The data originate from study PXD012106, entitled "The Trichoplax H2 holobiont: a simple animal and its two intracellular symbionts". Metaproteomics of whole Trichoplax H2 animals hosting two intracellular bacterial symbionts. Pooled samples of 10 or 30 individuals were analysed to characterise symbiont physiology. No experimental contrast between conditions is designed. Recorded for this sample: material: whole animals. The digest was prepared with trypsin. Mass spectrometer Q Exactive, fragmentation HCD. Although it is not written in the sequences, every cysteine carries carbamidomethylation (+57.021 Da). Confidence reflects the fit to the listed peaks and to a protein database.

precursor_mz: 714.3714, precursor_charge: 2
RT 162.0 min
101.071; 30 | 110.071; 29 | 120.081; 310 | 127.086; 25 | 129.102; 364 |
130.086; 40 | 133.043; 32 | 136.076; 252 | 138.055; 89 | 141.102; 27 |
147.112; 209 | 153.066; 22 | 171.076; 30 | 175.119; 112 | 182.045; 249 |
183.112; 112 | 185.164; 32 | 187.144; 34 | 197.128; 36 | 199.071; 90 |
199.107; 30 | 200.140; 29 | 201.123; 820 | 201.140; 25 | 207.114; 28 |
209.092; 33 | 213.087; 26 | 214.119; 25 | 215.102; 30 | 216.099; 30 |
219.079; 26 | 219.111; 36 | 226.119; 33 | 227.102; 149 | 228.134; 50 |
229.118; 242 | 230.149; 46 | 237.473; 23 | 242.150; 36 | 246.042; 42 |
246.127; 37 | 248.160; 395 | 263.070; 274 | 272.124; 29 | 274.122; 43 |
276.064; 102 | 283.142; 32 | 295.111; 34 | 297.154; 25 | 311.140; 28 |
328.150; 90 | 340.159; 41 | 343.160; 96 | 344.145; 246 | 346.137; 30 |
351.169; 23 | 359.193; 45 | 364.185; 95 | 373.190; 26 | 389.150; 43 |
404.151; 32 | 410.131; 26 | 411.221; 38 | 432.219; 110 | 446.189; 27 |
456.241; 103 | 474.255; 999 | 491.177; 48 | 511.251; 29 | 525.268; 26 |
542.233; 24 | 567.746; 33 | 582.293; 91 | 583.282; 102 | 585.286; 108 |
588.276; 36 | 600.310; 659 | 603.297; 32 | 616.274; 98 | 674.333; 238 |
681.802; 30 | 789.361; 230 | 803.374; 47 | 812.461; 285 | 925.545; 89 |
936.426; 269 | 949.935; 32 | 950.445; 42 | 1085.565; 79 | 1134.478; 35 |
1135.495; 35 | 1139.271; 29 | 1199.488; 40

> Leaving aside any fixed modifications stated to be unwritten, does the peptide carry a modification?
None to report.

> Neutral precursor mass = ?
1426.728 Da, from (m/z − 1.00728) × 2.

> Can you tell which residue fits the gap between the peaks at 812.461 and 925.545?
Observed difference: 113.084. Matching residue: leucine or isoleucine (L/I). Residue mass: 113.084.

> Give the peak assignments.
147.11 -> y1 +K; 432.22 -> y4 +GNN; 600.31 -> y6 +PA; 812.46 -> y8 +VL; 925.55 -> y9 +I; 1085.57 -> y10 +C; 228.13 -> b3 +AGV; 343.16 -> b4 +D; 616.27 -> b6 +CI; 129.10 -> y1-18; 130.09 -> y1-17; 583.28 -> y6-17; 101.07 -> a2; 200.14 -> a3; 588.28 -> a6; 133.04 -> imm C(cam)

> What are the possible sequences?
#1 AGVDCIVLPAGNNK (99%)

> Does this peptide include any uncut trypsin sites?
Missed cleavages: none.

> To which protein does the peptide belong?
Lon protease homolog, mitochondrial (TRIADDRAFT_38259, B3S7Y4, Trichoplax adhaerens), residues 896 to 909.

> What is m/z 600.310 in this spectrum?
That's y6 at m/z 600.310, in other words the last 6 residues (PAGNNK), charge 1+.

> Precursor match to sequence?
Using the theoretical m/z of 714.3692, one obtains an error of +3.1 ppm.